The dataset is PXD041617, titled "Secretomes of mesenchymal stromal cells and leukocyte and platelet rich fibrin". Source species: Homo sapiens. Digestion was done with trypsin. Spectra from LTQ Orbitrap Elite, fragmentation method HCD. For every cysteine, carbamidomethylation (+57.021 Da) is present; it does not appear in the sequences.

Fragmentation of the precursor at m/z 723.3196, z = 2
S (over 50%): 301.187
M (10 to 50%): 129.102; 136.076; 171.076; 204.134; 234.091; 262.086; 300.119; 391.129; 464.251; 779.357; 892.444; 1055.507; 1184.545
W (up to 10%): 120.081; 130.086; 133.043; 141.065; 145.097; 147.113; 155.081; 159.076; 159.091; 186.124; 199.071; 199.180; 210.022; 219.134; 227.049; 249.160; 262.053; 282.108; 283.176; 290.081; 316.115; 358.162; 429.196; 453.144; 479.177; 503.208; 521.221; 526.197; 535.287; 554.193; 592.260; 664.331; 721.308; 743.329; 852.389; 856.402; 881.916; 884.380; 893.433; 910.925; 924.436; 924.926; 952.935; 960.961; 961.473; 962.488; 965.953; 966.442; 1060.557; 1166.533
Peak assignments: y(3) 301.187, b(2) 262.086, b(3) 391.129, y(4) 464.251, y(9) 1055.507, y(2) 204.134, y(8) 892.444, y(7) 779.357, y(1)-H2O 129.102, immonium Y 136.076, y(10) 1184.545, a(2) 234.091, CE internal 290.081, DEA internal 316.115, y(1) 147.113, y(5) 535.287, y(6) 664.331, b(4) 554.193, CEY internal 453.144, LDEA internal 429.196, y(3)-H2O 283.176, EYLD internal 521.221, y(10)-H2O 1166.533, y(1)-NH3 130.086, immonium C(cam) 133.043, PG internal 155.081, DEAY internal 479.177, LDE internal 358.162, y(2)-H2O 186.124, a(4) 526.197
Proposed peptide: TCEYLDEAYPGK
Confidence in the match: 99%
Formula: C63H92N14O23S; Bonds covered: 10 of 11; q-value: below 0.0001; Organism: Homo sapiens; Precursor neutral mass: 1444.625 Da